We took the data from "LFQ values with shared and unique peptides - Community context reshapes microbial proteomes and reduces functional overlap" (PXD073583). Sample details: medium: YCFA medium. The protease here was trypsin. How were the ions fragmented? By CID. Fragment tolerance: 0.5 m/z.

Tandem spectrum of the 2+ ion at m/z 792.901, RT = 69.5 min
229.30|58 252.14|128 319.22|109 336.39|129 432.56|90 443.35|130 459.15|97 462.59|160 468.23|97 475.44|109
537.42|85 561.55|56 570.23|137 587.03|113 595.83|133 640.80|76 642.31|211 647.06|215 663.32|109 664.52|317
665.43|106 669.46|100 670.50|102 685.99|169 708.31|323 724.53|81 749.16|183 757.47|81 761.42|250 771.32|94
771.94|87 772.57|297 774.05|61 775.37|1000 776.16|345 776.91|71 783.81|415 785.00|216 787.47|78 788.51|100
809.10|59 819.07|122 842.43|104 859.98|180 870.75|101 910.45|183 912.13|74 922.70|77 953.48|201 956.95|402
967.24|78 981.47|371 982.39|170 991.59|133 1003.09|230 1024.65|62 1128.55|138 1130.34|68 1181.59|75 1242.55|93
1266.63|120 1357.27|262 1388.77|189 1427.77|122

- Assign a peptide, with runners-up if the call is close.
  NLDNFATTFEITAK - 99%

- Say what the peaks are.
  parent-H2O^2 (783.81); y9 (981.47); y6 (708.31); y8 (910.45); y9 iso1 (982.39); y10 (1128.55); b11 (1266.63); y3 (319.22); y11 (1242.55)

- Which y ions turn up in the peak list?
  y3, y6, y8, y9, y10 and y11.